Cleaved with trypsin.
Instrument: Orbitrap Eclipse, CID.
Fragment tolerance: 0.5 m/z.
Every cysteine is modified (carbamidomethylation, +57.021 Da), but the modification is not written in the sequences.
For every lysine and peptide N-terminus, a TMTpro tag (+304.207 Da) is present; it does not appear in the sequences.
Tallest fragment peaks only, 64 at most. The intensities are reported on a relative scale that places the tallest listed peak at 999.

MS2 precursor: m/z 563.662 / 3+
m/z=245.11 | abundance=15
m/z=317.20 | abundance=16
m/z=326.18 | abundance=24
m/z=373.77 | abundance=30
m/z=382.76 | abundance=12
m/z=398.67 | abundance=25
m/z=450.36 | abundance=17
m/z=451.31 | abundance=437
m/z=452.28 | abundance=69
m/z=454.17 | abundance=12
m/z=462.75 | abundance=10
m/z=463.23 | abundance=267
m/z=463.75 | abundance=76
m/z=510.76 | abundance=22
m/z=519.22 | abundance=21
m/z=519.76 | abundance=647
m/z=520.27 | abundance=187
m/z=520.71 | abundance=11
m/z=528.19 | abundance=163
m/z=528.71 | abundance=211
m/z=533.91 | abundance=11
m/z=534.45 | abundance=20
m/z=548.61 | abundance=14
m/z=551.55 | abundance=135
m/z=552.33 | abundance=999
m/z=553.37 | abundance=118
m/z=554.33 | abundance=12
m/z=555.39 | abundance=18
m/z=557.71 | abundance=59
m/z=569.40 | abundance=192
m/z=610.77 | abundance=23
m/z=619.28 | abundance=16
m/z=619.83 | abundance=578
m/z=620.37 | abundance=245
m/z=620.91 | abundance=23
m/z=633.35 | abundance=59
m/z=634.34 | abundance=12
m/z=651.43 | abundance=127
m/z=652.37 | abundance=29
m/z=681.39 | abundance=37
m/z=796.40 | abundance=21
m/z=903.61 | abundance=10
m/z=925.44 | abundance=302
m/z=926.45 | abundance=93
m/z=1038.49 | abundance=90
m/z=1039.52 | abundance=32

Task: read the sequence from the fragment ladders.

The precursor's neutral mass is 1687.964 Da, given m/z 563.662 and charge 3+.

Take water plus a proton (19.018) as the start and read the y series from the C-terminus:
y1 451.31: +432.29 = K(+304.21)
y2 552.33: +101.02 = T
y3 651.43: +99.10 = V
Remaining mass between the last y ion and MH+: 1037.54 = a stretch of undetermined residues

b series | from N-terminus | start H+ (1.007):
b? 681.39: +680.38 = a stretch of undetermined residues
b? 796.40: +115.01 = D
b? 925.44: +129.04 = E
b? 1038.49: +113.05 = L/I
Remainder from the last b ion to MH+ minus water: 632.47 = a stretch of undetermined residues

From these steps alone: [680.38]DELVTK. L is written for L/I.

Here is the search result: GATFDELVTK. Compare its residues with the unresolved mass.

[TMTpro]-GATF accounts for the 680.38 gap (calc. 680.382).
Calculated mass 1687.964 Da; observed 1687.964 Da.

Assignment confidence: very strong
Interpreted peaks:
326.18 → y(3)++
398.67 → b(5)++
451.31 → y(1)
452.28 → y(1) M+1
463.23 → b(6)++
510.76 → b(7)-H2O++
519.76 → b(7)++
552.33 → y(2)
553.37 → y(2) M+1
557.71 → parent-H2O+++
569.40 → b(8)++ or y(7)-H2O++
610.77 → b(9)-H2O++
619.83 → b(9)++
633.35 → y(3)-H2O
634.34 → y(3)-H2O M+1
651.43 → y(3)
652.37 → y(3) M+1
681.39 → b(4)
796.40 → b(5)
925.44 → b(6)
926.45 → b(6) M+1
1038.49 → b(7)
1039.52 → b(7) M+1